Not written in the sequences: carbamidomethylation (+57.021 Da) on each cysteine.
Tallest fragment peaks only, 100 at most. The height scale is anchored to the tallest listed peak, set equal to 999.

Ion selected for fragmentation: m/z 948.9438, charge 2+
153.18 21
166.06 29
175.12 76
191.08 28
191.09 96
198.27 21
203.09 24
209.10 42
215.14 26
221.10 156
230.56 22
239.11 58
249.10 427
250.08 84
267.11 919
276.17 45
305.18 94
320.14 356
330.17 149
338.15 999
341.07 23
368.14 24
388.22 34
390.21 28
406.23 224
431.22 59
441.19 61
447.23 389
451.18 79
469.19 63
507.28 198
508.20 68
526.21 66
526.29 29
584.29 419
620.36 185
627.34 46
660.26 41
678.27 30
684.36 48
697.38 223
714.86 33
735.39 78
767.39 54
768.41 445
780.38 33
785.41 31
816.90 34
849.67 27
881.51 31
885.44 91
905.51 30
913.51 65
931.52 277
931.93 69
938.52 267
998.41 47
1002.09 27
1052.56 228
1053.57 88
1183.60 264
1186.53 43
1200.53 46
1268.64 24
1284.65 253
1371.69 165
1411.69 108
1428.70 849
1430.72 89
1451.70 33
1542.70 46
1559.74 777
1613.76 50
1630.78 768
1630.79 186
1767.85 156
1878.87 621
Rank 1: EHAMGSTMNGIALHGNTR
Match confidence: very strong
Lower-ranked matches: none close
Molecular formula: C76H125N27O26S2
Monoisotopic mass: 1895.8730 Da
Precursor mass error: -0.0 ppm
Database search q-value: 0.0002
Protein: Transketolase (tkt, A0ABY3Z9W4)
Protein positions: 435-452
Organism: Streptomyces rimosus
Residues the ladder does not order: G10-I11
Annotated peaks: y1 175.12 | internal AM 203.09 | internal HA 209.10 | a2 239.11 | b2-H2O 249.10 | b2 267.11 | y2 276.17 | b3-H2O 320.14 | b3 338.15 | y3 390.21 | a4 441.19 | y4 447.23 | b4-H2O 451.18 | b4 469.19 | b5-H2O 508.20 | b5 526.21 | y5 584.29 | y6 697.38 | y14^2+ 714.86 | y7 768.41 | y15^2+ 780.38 | y9 938.52 | y10 1052.56 | y11 1183.60 | b12 1200.53 | y12 1284.65 | y13 1371.69 | y14-NH3 1411.69 | y14 1428.70 | y15-NH3 1542.70 | y15 1559.74 | y16-NH3 1613.76 | y16 1630.78 | y17 1767.85

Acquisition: Sample source (organism): Streptomyces rimosus subsp. rimosus. Sample conditions: material: cells. Digest: trypsin. Tandem mass spectra were obtained on Q Exactive HF. Multiply charged fragments may be listed at their singly charged m/z, since the data were charge-deconvoluted.